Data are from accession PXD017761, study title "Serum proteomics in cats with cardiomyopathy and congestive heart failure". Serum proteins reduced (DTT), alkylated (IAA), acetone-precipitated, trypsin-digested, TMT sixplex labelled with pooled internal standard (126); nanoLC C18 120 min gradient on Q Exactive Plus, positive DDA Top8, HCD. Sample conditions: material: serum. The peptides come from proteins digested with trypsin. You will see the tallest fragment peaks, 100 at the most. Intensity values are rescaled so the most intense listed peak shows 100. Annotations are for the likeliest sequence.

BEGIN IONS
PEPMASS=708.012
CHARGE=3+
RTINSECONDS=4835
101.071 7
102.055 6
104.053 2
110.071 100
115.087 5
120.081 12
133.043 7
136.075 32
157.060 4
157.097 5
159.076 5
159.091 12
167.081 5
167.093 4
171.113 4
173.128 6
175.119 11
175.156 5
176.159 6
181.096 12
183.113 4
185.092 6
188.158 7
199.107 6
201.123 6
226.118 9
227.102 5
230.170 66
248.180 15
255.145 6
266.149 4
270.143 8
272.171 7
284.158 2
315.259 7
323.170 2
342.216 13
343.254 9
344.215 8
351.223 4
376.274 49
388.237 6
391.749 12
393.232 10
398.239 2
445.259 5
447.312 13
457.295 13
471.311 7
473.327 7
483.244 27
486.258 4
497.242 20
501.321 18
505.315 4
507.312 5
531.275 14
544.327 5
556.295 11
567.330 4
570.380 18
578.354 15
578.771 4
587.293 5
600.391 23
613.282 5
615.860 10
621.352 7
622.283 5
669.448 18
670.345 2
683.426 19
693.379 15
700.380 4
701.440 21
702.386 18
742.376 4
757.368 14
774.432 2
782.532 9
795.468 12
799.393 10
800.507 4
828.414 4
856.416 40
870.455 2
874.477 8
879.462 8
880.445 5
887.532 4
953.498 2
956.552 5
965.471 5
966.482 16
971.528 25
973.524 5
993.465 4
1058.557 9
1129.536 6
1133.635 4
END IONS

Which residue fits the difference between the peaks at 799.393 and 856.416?
The spacing of 57.023 matches glycine (G), whose residue mass is 57.021.

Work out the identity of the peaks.
376.274 [y1 +K[+229.1629]], 447.312 [y2 +A], 578.354 [y3 +M], 693.379 [y4 +D], 879.462 [y5 +W], 966.482 [y6 +S], 1129.536 [y7 +Y], 393.232 [b1 +[+229.1629]-Y], 556.295 [b2 +Y], 742.376 [b3 +W], 799.393 [b4 +G], 856.416 [b5 +G], 993.465 [b6 +H], 497.242 [b6 2+], 578.771 [b7 2+ +Y], 622.283 [b8 2+ +S], 613.282 [b8-H2O 2+], 104.053 [imm(M)], 110.071 [imm(H)], 136.075 [imm(Y)], 159.091 [imm(W)], 230.170 [intact tag]

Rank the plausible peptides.
[+229.1629]-YYWGGHYSWDMAK[+229.1629]
Assignment confidence: 0.99

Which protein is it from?
Fibrinogen beta chain (FGB, A0ABI7Z0Z5), residues 486 to 498.